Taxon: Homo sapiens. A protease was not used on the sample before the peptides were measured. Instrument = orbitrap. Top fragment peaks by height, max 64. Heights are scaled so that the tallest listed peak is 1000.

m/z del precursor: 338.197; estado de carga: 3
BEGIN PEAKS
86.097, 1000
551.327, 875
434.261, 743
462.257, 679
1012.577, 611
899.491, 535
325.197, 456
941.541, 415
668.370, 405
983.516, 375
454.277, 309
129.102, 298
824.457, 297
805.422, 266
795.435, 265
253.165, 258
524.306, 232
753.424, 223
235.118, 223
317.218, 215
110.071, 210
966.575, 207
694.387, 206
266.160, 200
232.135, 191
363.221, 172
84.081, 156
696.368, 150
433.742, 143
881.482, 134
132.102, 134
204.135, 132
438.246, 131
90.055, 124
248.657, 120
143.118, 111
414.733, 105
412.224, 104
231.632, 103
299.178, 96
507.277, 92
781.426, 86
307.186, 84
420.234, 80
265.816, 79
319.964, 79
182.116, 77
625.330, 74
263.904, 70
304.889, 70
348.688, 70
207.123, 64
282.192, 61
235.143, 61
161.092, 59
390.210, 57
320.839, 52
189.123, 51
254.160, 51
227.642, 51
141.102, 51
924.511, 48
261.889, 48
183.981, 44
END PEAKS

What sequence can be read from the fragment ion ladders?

Charge 3+ and m/z 338.197 put the neutral mass of the precursor at 1011.569 Da.

y ions in order from the C-terminus, measured from water plus a proton (19.018):
y1 132.102: +113.084 = L/I
y2 189.123: +57.021 = G
y3 317.218: +128.095 = K
y4 454.277: +137.059 = H
y5 551.327: +97.050 = P
y(n) 941.541: +390.214 = an unread stretch
Going from the last y ion to the whole peptide (MH+): 71.04 = A

b ions, from the N-terminus, starting at a proton (1.007):
b(n) 325.197: +324.190 = an unread stretch
b(n) 462.257: +137.060 = H
b(n) 696.368: +234.111 = perhaps A + Y, or F + S, or H + P (order unknown)
b(n) 824.457: +128.089 = K
b(n) 881.482: +57.025 = G
(MH+ - H2O) less the final b ion: 113.08 = L/I

Given the precursor mass, the b ion at 325.197 and the y ion at 941.541 break bonds that are 253.15 apart: perhaps P + R (order unknown)

Sequence with mass gaps: A{253.15}HPHKGL. Each L may be isoleucine.

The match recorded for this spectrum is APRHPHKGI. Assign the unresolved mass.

253.15 = PR (calculated 253.154)
Total: 1011.573 Da calculated, 1011.569 Da from the precursor.

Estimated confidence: 99%
Assigned peaks: Imm-K-17 at 84.08, Imm-L/I at 86.10, Imm-H at 110.07, y1 at 132.10, a2 at 141.10, y2 at 189.12, HP-28 internal at 207.12, y4(2+) at 227.64, b4(2+) at 231.63, HP internal at 235.12, PR internal at 254.16, HK internal at 266.16, b3-18 at 307.19, y3 at 317.22, b3 at 325.20, b6(2+) at 348.69, PHKG internal at 420.23, a4 at 434.26, y4 at 454.28, b4 at 462.26, y5 at 551.33, PRHPH internal at 625.33, a6 at 668.37, b6 at 696.37, PRHPHK internal at 753.42, b7 at 824.46, b8 at 881.48, y8-17 at 924.51, y8 at 941.54, precursor at 1012.58